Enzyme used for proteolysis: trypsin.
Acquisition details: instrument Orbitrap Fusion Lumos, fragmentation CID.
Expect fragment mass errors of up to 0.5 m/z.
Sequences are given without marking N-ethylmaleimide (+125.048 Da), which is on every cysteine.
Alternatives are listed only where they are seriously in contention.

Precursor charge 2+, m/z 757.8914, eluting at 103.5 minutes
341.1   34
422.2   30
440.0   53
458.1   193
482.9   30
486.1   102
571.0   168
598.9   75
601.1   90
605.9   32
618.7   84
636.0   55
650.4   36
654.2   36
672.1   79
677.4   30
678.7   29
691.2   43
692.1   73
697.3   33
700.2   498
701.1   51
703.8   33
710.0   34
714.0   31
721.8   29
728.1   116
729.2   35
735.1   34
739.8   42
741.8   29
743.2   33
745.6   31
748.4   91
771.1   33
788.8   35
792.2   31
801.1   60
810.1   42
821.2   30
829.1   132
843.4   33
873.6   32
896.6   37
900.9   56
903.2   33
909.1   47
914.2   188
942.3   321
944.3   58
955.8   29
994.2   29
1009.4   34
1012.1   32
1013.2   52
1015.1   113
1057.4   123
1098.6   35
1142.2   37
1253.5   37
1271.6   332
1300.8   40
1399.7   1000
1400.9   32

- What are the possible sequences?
  STLGVLTELCEKP (high, 99%)

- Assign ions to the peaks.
  601.1: y4, 422.2: y6(2+), 944.3: y7, 1057.4: y8, 458.1: b5, 571.0: b6, 672.1: b7, 801.1: b8, 914.2: b9, 1271.6: b11, 1399.7: b12, 700.2: b12(2+), 341.1: b4-18, 440.0: b5-18, 654.2: b7-18, 1253.5: b11-18, 748.4: p-18(2+)

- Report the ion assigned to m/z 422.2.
  The identity of the m/z 422.2 peak is y6(2+): the last 6 residues (ELCEKP), charge 2+.